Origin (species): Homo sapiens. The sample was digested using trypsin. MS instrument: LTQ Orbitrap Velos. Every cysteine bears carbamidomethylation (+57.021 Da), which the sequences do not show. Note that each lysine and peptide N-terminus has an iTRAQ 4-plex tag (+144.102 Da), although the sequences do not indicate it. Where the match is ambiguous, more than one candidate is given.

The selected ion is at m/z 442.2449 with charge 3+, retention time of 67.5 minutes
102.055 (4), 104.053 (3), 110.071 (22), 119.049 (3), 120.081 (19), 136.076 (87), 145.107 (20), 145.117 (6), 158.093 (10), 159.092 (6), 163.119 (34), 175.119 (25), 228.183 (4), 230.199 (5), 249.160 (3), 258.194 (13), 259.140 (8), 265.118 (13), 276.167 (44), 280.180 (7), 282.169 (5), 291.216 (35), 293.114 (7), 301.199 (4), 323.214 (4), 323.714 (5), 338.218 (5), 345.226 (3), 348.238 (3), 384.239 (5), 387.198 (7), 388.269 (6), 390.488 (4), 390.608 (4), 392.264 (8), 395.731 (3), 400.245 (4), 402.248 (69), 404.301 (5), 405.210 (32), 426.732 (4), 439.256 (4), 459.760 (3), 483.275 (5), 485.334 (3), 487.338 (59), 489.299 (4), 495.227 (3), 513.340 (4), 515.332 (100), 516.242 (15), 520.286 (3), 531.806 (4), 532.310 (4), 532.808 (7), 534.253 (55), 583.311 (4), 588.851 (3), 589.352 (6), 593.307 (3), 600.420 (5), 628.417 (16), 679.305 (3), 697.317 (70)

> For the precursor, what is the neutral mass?
It comes to 1323.713 Da, via (m/z − 1.00728) × 3.

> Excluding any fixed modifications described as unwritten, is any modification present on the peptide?
Nope.

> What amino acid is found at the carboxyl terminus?
R = arginine.

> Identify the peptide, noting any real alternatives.
ISGLIYEETR
Conf.: very strong, 99%

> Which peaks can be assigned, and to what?
102.055 is imm(E); 136.076 is imm(Y); 158.093 is y1-NH3; 175.119 is y1; 230.199 is a1; 258.194 is b1; 259.140 is y2-NH3; 265.118 is YE-CO internal; 276.167 is y2; 293.114 is YE internal; 345.226 is b2; 384.239 is b3-H2O; 387.198 is y3-H2O; 402.248 is b3; 405.210 is y3; 487.338 is a4; 515.332 is b4; 516.242 is y4-H2O; 534.253 is y4; 600.420 is a5; 628.417 is b5; 679.305 is y5-H2O; 697.317 is y5

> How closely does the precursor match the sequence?
The mass error is -2.1 ppm, as the calculated m/z is 442.2458.